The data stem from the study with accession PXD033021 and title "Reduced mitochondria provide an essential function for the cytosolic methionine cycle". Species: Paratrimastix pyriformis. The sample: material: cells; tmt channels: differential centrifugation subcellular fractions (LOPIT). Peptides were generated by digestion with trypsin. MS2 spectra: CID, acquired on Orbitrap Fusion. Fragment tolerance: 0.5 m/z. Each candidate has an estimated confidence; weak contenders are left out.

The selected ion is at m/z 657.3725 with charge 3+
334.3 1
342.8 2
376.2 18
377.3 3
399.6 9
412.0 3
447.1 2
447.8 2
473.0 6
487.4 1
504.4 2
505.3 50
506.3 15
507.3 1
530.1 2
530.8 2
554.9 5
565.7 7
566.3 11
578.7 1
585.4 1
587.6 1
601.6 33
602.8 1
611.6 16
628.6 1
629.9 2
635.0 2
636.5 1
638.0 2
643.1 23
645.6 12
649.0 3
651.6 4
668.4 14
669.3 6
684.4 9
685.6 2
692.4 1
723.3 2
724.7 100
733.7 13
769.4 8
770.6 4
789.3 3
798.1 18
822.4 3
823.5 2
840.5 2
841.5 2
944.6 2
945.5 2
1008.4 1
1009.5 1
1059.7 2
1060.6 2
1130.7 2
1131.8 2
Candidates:
- (+229.16)-AVNAVLFDAATYQ(+0.98)K(+229.16) - 0.98
Mods: a TMT 6/10/11-plex tag on the N-terminus, deamidation on Q13 and a TMT 6/10/11-plex tag on K14
Mass error: +1.5 ppm
Cleavages seen: 8 of 13
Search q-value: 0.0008
Source protein: 40S ribosomal protein S25 (PAPYR_1812, A0ABQ8UUD8)
Order taken from the database: A1-V5, L6-F7
Annotated peaks: 376.2 (y1); 505.3 (y2); 668.4 (y3); 769.4 (y4); 840.5 (y5); 684.4 (b5); 944.6 (b7); 473.0 (b7^2); 1059.7 (b8); 1130.7 (b9); 601.6 (b10^2); 733.7 (b12^2); 798.1 (b13^2); 822.4 (y5-H2O); 724.7 (b12-H2O^2); 377.3 (y1 iso1); 506.3 (y2 iso1); 669.3 (y3 iso1); 685.6 (b5 iso1); 770.6 (y4 iso1); 823.5 (y5-H2O iso1); 841.5 (y5 iso1); 1060.6 (b8 iso1); 1131.8 (b9 iso1)